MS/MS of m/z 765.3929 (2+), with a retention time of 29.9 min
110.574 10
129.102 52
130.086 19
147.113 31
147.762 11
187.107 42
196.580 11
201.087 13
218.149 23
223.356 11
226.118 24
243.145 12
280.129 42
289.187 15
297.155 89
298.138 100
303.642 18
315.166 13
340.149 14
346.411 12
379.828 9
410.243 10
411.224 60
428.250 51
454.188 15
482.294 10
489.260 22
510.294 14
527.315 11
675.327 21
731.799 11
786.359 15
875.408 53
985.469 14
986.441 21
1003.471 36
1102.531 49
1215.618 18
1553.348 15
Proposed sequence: QK[Carboxymethyl]IVQAEGEAEAAK
Match probability: 0.75
Annotated peaks: y1+ 147.113, y2+ 218.149, y3+ 289.187, y5+ 489.260, y7+ 675.327, y9+ 875.408, y10+ 1003.471, y11+ 1102.531, y12+ 1215.618, b2+ 315.166, b3+ 428.250, b4+ 527.315, y1-H2O+ 129.102, y1-NH3+ 130.086, y8-H2O+ 786.359, y10-H2O+ 985.469, y10-NH3+ 986.441, b2-H2O+ 297.155, b2-NH3+ 298.138, b3-H2O+ 410.243, b3-NH3+ 411.224, b4-NH3+ 510.294, int. AE 201.087

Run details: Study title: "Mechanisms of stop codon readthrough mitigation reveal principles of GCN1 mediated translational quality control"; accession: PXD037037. Organisms in this study: Caenorhabditis elegans and Homo sapiens. Digestion was done with trypsin. Instrument: Q Exactive HF; fragmentation: HCD.